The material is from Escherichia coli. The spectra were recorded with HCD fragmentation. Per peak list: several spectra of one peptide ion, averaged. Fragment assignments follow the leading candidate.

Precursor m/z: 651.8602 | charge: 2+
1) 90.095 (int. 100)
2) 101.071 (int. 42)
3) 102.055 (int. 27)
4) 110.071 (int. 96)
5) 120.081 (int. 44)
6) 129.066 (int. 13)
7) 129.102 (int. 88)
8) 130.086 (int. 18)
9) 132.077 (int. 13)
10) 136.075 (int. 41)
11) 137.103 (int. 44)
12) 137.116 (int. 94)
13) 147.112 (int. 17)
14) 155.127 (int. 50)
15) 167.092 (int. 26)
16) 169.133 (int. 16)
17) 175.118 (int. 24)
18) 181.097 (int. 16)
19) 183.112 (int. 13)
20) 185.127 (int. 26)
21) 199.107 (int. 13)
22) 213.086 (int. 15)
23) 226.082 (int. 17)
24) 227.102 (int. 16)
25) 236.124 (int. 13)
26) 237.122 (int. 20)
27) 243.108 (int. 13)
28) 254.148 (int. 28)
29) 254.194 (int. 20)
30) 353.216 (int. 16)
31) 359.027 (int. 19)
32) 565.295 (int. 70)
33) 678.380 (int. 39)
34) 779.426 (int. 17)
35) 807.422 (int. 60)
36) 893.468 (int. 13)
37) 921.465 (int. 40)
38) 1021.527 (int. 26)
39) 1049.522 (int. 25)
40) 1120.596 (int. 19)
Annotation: 155.127 [y1]; 254.194 [y2]; 254.148 [b2]; 353.216 [b3]; 565.295 [b5]; 678.380 [b6]; 807.422 [b7]; 921.465 [b8]; 1049.522 [b9]; 137.116 [y1-H2O]; 237.122 [b2-NH3]; 779.426 [a7]; 893.468 [a8]; 1021.527 [a9]; 101.071 [imm. Q]; 102.055 [imm. E]
Match: SR[+10.0083]VPDLENQVK[+8.0142], very strong, 99%
Mods: a heavy SILAC label on R2 and a heavy SILAC label on K11; Elemental formula: C42[13C]12H93N11[15N]6O19; Matched intensity: 45%; Bond coverage: 8 of 10; Protein: Uncharacterized protein YgiM (ygiM, P0ADT8); Protein's organism: Escherichia coli; Order not fixed by the main ion series: S1-R2, P4-D5